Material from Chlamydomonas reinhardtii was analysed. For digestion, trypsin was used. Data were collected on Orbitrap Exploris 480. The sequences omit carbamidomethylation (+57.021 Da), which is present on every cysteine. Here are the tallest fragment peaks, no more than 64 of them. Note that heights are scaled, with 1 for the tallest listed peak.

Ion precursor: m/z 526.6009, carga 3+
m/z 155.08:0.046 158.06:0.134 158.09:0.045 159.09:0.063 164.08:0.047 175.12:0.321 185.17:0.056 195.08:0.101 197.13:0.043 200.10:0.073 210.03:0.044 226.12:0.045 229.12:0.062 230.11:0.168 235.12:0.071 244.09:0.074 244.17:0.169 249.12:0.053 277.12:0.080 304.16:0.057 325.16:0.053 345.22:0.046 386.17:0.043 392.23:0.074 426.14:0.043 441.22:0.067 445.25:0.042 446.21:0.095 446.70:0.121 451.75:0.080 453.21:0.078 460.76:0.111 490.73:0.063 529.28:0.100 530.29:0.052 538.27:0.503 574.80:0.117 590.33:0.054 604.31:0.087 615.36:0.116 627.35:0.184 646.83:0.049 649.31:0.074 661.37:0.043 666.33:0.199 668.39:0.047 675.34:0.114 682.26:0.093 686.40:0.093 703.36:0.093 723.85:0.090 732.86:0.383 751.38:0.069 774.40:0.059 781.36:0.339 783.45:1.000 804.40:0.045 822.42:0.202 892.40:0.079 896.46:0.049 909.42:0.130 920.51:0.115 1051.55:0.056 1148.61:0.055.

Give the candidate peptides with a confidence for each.
LN(deam)GGSPMHPAGLAAQR
Certainty: 0.99
Close rivals: nothing close

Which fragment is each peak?
783.45 y8; 732.86 y15²⁺; 175.12 y1; 666.33 y14-H2O²⁺; 446.70 b9²⁺; 574.80 y11²⁺; 615.36 y6; 920.51 y9; 675.34 y14²⁺; 460.76 y9²⁺; 686.40 y7; 723.85 y15-H2O²⁺; 892.40 b9; 392.23 y8²⁺; 200.10 internal-AQ; 235.12 internal-HP; 229.12 b2; 1051.55 y10; 1148.61 y11; 646.83 y13²⁺; 158.09 y1-NH3; 226.12 internal-PAG; 445.25 y4

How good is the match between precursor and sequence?
By calculation the m/z is 526.5999, which means an error of +1.8 ppm.

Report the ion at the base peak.
m/z 783.45 represents y8, namely the last 8 residues (PAGLAAQR), charge 1+.